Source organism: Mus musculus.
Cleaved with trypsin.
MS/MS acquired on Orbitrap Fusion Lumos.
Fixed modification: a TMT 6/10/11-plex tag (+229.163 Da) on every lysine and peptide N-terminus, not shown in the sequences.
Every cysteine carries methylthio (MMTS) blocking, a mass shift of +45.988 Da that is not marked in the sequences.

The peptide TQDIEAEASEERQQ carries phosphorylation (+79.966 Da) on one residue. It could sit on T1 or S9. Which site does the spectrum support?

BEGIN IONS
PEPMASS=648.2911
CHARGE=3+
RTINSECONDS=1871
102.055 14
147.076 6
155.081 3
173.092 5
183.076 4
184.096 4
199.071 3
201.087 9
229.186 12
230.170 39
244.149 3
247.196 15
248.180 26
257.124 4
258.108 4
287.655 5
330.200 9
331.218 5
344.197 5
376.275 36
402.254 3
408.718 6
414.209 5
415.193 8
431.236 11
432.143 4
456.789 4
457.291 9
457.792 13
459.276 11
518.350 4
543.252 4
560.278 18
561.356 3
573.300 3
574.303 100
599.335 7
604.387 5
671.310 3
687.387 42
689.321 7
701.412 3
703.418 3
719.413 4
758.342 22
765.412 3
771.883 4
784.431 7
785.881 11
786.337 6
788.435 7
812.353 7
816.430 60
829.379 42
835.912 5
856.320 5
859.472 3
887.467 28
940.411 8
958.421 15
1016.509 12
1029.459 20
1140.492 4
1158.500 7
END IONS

The fragment evidence, b3 at 574.303, b4 at 687.387 and b5 at 816.430, agrees with S9 but not with T1. The modification is on S9: TQDIEAEAS[Phospho]EERQQ.

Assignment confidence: 99%
Fragment annotation:
* 574.30 = b3
* 816.43 = b5
* 829.38 = y7-H3PO4
* 687.39 = b4
* 230.17 = cleaved tag
* 887.47 = b6
* 758.34 = y6-H3PO4
* 1029.46 = y9-H3PO4
* 560.28 = y4
* 958.42 = y8-H3PO4
* 102.06 = E immonium
* 1016.51 = b7
* 431.24 = y3
* 785.88 = b12-H3PO4++
* 459.28 = b2
* 201.09 = internal EA
* 415.19 = y7-H3PO4++
* 788.44 = a5
* 1158.50 = y10-H3PO4
* 689.32 = y5
* 147.08 = y1
* 173.09 = internal EA-CO
* 856.32 = y6
* 414.21 = y3-NH3
* 331.22 = b1
* 183.08 = internal EA-H2O
* 257.12 = y2-H2O
* 543.25 = y4-NH3
* 258.11 = y2-NH3
* 859.47 = a6
* 671.31 = y5-H2O